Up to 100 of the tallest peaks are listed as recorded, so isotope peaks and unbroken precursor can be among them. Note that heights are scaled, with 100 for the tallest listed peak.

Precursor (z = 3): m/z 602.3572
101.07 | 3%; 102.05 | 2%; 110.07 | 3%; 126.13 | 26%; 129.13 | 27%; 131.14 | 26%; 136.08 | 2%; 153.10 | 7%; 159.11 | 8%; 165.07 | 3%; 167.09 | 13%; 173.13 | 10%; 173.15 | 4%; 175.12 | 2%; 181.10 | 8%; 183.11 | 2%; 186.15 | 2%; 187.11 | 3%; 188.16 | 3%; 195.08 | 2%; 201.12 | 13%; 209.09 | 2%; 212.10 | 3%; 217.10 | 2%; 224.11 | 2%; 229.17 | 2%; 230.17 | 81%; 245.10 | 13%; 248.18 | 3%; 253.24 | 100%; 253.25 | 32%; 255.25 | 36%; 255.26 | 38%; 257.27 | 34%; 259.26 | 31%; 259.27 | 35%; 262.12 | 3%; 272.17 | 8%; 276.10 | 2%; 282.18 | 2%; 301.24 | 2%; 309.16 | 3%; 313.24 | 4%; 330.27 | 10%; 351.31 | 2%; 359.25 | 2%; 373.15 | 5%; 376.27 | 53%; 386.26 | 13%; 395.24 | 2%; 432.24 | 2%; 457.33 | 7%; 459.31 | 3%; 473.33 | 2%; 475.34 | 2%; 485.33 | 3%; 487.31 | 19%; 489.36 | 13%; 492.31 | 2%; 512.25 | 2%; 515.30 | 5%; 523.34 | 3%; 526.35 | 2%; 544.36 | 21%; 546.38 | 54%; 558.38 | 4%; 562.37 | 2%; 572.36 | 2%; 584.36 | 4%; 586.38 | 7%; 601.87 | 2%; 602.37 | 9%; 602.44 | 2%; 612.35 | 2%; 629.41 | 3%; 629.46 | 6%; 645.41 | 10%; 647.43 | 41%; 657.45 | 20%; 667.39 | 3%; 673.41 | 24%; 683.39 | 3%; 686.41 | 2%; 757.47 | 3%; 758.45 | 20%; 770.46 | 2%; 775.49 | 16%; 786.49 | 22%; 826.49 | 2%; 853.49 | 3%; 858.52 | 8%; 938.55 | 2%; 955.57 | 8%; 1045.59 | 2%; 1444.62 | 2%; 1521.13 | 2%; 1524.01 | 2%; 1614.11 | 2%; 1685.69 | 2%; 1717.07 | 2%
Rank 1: ISVK(tmt)EPM(ox)QTGIK(tmt), 98%
Mods: a TMT 6/10/11-plex tag on K4, oxidation on M7 and a TMT 6/10/11-plex tag on K12
Theoretical neutral mass: 1804.0534 Da
Matched intensity: 47%
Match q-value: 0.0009
Order not shown by the fragments: I1-S2, V3-K4, P6-M7
Ions assigned: y1 376.27; y2 489.36; y3 546.38; y4 647.43; y5 775.49; b2 201.12; b4 657.45; b5 786.49; y1-NH3 359.25; y4-H2O 629.41; y5-H2O 757.47; y6-CH4SO 858.52; y7-CH4SO 955.57; b2-H2O 183.11; b3-H2O 282.18; a2 173.13; a4 629.46; internal PM(ox)Q 373.15; internal SVK(tmt)-H2O 526.35; internal SVK(tmt) 544.36; internal K(tmt)EP 584.36; internal VK(tmt)E 586.38; internal SVK(tmt)E 673.41; imm. Q 101.07; imm. E 102.05; tag ion 230.17; reporter ion 126.13; reporter ion 129.13; reporter ion 131.14

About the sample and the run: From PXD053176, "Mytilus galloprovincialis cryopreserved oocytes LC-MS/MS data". organism=Mytilus galloprovincialis. Sample details: material: oocytes; multiplexed conditions: seawater control, DMSO 1.5 M, ethylene glycol 1.5 M, each cryoprotectant with flash freezing or monitored slow freezing; fraction: 5. Proteins were cut into peptides with trypsin. The mass spectrometer used for acquisition was LTQ Orbitrap Elite.